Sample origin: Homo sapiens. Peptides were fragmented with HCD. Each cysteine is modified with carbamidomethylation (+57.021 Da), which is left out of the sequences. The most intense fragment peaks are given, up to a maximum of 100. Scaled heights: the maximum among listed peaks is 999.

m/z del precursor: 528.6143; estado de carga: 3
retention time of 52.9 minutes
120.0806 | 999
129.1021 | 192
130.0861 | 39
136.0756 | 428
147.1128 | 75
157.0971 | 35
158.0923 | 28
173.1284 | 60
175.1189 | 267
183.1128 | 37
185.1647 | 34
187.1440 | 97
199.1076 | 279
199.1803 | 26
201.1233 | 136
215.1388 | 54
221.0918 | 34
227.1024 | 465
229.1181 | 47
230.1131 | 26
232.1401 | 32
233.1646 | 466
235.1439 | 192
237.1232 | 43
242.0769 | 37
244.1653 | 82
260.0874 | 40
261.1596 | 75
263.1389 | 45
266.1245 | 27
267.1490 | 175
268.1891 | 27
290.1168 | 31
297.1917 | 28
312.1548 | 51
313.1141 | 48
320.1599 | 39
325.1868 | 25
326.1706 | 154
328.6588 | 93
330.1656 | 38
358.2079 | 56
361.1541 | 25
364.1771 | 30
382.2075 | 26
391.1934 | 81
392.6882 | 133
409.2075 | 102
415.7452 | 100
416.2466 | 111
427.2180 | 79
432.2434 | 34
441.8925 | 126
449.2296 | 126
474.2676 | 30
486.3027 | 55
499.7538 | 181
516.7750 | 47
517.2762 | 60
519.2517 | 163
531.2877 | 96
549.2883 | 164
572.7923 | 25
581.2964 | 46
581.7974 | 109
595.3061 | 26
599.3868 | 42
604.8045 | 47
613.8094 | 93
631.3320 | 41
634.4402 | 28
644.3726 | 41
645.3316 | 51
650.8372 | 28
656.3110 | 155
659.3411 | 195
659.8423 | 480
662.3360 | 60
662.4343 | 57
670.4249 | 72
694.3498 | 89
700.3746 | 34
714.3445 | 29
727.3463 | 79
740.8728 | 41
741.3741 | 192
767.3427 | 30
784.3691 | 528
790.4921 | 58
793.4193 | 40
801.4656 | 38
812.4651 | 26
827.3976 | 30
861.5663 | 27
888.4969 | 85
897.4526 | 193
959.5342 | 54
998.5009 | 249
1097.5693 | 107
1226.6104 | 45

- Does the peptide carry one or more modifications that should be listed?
  No reportable modification.

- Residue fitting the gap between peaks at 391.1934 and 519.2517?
  A gap of 128.0583 fits glutamine (Q), residue mass 128.0586.

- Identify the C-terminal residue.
  R (arginine).

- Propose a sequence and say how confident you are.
    FLPEVTIGAHQTDR 0.99

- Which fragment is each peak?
  120.08,imm F
158.09,y1-NH3
173.13,internal VT-CO
175.12,y1
183.11,internal VT-H2O
187.14,internal TI-CO
199.11,internal PE-CO
201.12,internal VT
215.14,internal TI
227.10,internal PE
229.12,internal EV
230.11,internal QT
233.16,a2
261.16,b2
266.12,internal HQ
312.15,internal EVT-H2O
326.17,internal PEV
328.66,y5 2+
330.17,internal EVT
358.21,b3
364.18,y6 2+
391.19,y3
392.69,y7 2+
427.22,internal PEVT
441.89,y12 3+
449.23,y8 2+
499.75,y9 2+
519.25,y4
549.29,y10 2+
604.80,y11-H2O 2+
613.81,y11 2+
656.31,y5
662.34,y12 2+
727.35,y6
767.34,y7-NH3
784.37,y7
897.45,y8
998.50,y9
1097.57,y10
1226.61,y11